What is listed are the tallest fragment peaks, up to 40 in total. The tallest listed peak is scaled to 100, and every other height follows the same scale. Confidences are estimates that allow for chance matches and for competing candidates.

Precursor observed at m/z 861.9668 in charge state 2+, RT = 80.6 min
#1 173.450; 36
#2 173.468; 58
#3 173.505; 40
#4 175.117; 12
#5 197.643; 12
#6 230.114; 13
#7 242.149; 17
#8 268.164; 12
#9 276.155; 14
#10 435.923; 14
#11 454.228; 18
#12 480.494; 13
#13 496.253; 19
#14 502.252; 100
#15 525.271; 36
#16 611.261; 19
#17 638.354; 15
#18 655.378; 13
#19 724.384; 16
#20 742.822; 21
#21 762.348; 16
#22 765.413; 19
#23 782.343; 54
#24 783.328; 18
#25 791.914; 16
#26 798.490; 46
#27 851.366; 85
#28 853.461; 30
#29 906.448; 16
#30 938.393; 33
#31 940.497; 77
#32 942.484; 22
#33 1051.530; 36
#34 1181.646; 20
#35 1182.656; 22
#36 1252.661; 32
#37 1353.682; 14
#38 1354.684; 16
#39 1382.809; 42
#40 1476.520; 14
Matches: {"QTLQALQPDLLPEEK": "99%"}
Mods: none; Calculated mass: 1721.9200 Da; Mass error: -0.5 ppm; Cleavages seen: 7 of 14; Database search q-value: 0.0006; Neutral mass: 1721.919 Da; Stretches of unproven order: Q1-T2, L3-Q4, P8-L11, P12-E13, E14-K15
Peak annotations:
276.155,y2 +EK
502.252,y4 +PE
940.497,y8
1181.646,y10 +LQ
1252.661,y11 +A
230.114,b2 +QT
655.378,b6
1051.530,y9-NH3
454.228,b4-NH3
525.271,b5-NH3
638.354,b6-NH3
853.461,parent-NH3²⁺
1182.656,y10 M+1

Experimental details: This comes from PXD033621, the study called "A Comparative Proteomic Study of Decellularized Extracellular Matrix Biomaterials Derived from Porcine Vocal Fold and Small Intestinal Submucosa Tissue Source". Derived from Sus scrofa. Recorded for this sample: material: vocal fold; treatment: decellularized. Protease used: trypsin. These spectra were measured on Orbitrap Fusion.